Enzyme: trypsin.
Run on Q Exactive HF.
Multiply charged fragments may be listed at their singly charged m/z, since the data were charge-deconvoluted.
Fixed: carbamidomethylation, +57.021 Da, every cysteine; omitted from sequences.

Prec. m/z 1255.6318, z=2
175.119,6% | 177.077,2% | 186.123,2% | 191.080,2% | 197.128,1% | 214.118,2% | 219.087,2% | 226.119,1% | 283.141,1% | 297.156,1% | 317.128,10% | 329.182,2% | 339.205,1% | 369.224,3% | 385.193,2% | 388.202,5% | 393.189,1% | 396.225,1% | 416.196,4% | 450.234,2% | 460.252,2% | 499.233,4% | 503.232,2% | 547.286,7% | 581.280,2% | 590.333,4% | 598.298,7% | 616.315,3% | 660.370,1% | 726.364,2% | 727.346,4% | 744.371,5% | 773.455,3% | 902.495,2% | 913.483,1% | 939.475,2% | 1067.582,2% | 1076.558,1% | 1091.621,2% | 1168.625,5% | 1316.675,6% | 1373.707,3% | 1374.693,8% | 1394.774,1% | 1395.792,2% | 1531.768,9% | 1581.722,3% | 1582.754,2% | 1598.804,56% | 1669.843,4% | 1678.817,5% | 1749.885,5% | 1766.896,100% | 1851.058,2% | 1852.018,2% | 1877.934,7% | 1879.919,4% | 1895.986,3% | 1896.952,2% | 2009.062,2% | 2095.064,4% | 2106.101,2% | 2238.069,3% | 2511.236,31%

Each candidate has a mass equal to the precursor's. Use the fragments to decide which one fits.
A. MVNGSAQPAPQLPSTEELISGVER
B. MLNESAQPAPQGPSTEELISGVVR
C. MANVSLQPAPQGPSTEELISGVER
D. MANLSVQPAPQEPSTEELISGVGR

C - MANVSLQPAPQGPSTEELISGVER. Count the b and y ions that match: 7 for A, 2 for B, 17 for C and 8 for D.

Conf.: 99%
Interpreted peaks: y1 at 175.12, internal-NV-CO at 186.12, internal-NV at 214.12, internal-QP at 226.12, internal-PQG at 283.14, internal-QPA at 297.16, b3 at 317.13, internal-SLQ at 329.18, internal-LQP at 339.21, a4 at 388.20, b4 at 416.20, y4 at 460.25, b5 at 503.23, y5 at 547.29, b6-H2O at 598.30, b6 at 616.32, y6 at 660.37, b7-H2O at 726.36, b7-NH3 at 727.35, b7 at 744.37, y7 at 773.46, y8 at 902.50, y18-NH3++ at 939.48, y12 at 1316.68, y13 at 1373.71, y15 at 1598.80, y16 at 1669.84, y17-NH3 at 1749.89, y17 at 1766.90, y18-NH3 at 1877.93, y20 at 2095.06